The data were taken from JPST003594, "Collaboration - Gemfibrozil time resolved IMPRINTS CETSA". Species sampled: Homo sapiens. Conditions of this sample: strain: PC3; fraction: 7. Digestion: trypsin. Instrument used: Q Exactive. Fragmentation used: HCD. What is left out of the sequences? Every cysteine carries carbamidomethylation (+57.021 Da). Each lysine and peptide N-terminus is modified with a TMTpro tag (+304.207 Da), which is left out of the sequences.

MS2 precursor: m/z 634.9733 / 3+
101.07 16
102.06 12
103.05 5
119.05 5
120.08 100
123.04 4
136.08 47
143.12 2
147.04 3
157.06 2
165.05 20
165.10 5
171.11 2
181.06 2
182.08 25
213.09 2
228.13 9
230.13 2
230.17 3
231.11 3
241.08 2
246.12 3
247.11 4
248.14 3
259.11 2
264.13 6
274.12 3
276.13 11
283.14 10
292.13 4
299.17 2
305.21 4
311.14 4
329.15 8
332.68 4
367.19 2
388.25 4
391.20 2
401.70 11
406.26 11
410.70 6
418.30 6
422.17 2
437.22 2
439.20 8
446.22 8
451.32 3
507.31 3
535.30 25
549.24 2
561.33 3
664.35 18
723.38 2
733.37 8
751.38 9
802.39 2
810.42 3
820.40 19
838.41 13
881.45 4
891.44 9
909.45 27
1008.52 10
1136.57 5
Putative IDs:
1. TEESSAVQYFQFY [firm, 99%]
Monoisotopic mass: 1901.9008 Da; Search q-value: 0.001; Protein: Histone-arginine methyltransferase CARM1 (CARM1, Q86X55); Location: 141-153; Peptide ends: one end was not made by the enzyme
Annotation:
101.07 16 immonium Q
102.06 12 immonium E
103.05 5 ?
119.05 5 ?
120.08 100 immonium F
123.04 4 ?
136.08 47 immonium Y
143.12 2 internal AV-CO
147.04 3 ?
157.06 2 ?
165.05 20 ?
165.10 5 ?
171.11 2 internal AV
181.06 2 ?
182.08 25 y1
213.09 2 ?
228.13 9 internal VQ
230.13 2 ?
230.17 3 ?
231.11 3 ?
241.08 2 ?
246.12 3 ?
247.11 4 ?
248.14 3 internal FQ-CO
259.11 2 ?
264.13 6 internal QY-CO
274.12 3 ?
276.13 11 internal FQ
283.14 10 ?
292.13 4 internal QY
299.17 2 internal AVQ
305.21 4 whole tag
311.14 4 y2-H2O
329.15 8 y2
332.68 4 ?
367.19 2 ?
388.25 4 ?
391.20 2 internal VQY
401.70 11 ?
406.26 11 b1
410.70 6 ?
418.30 6 ?
422.17 2 ?
437.22 2 ?
439.20 8 y3-H2O
446.22 8 ?
451.32 3 ?
507.31 3 a2
535.30 25 b2
549.24 2 ?
561.33 3 ?
664.35 18 b3
723.38 2 a4
733.37 8 b4-H2O
751.38 9 b4
802.39 2 ?
810.42 3 a5
820.40 19 b5-H2O
838.41 13 b5
881.45 4 a6
891.44 9 b6-H2O
909.45 27 b6
1008.52 10 b7
1136.57 5 b8